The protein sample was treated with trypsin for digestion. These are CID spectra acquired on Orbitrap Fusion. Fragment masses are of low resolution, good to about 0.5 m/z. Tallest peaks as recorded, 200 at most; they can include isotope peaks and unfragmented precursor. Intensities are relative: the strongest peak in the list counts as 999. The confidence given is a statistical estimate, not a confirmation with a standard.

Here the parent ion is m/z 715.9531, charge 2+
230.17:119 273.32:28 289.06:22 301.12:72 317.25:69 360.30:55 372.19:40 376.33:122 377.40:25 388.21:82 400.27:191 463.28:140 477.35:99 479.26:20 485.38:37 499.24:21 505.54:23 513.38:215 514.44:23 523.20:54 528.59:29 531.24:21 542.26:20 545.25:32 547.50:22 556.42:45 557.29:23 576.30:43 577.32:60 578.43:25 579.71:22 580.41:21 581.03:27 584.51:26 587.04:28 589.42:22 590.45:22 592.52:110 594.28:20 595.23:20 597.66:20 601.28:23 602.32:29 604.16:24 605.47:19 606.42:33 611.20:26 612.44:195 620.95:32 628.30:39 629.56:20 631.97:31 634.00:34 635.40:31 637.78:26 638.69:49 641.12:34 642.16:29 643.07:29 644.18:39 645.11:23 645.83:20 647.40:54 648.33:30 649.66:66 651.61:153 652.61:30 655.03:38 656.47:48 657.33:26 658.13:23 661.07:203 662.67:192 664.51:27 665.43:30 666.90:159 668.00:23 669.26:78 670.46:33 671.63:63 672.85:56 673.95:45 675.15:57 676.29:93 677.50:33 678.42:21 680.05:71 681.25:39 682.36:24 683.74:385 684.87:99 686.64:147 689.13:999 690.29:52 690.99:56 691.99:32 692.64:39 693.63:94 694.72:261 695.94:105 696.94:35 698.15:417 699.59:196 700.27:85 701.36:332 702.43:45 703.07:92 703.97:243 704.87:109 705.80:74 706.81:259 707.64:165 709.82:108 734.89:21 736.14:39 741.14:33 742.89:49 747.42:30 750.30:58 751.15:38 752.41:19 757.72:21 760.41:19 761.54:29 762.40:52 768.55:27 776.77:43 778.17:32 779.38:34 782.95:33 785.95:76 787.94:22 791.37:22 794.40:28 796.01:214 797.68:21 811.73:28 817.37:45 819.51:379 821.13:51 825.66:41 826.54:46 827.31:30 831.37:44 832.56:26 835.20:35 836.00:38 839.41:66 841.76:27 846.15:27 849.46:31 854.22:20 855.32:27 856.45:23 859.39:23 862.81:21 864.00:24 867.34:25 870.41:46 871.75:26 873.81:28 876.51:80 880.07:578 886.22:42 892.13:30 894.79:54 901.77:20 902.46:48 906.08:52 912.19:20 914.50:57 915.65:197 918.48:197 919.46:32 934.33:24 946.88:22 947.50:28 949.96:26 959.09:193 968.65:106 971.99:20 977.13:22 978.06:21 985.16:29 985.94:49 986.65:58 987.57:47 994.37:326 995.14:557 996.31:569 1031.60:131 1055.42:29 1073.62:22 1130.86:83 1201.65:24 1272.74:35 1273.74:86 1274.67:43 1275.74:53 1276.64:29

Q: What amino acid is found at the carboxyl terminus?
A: Lysine (K)

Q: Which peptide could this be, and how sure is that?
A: (tmt)-AVIVGK(ac)ESK(tmt)
Posterior probability: 0.99
Alternatives: none close

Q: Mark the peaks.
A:
y5	819.51
parent-H2O++	706.81
b3	513.38
y6	918.48
b4	612.44
b2	400.27
y2	463.28
y7	1031.60
y1	376.33
b7	968.65
y8	1130.86
b1	301.12
a3	485.38
y6 isotope	919.46
y1 isotope	377.40
b3 isotope	514.44